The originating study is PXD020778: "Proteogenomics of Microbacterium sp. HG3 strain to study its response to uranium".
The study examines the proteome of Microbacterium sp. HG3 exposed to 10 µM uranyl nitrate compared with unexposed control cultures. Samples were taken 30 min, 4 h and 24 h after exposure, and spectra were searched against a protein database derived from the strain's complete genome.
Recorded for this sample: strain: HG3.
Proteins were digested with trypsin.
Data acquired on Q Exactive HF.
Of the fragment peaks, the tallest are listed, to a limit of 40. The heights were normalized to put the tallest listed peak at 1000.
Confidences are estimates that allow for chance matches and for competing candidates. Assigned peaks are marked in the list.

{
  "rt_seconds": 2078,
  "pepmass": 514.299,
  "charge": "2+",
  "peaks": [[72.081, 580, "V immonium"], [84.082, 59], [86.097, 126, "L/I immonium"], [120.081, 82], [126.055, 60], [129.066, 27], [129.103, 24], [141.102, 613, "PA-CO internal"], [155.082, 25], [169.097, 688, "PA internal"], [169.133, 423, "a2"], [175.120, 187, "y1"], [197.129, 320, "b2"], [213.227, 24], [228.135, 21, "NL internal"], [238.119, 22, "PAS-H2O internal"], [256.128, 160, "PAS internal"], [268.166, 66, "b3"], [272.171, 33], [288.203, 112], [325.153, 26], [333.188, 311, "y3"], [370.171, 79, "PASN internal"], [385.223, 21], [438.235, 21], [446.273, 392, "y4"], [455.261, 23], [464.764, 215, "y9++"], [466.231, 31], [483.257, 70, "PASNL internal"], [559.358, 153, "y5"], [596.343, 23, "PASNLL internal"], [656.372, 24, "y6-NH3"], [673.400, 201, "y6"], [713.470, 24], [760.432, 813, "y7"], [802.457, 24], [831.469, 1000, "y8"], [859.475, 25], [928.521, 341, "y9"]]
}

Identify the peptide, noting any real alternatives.
VPASNLLGTR
Match probability: 99%

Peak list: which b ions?
b2 and b3.

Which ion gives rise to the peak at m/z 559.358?
The peak at m/z 559.358 comes from y5, that is, the last 5 residues (LLGTR), charge 1+.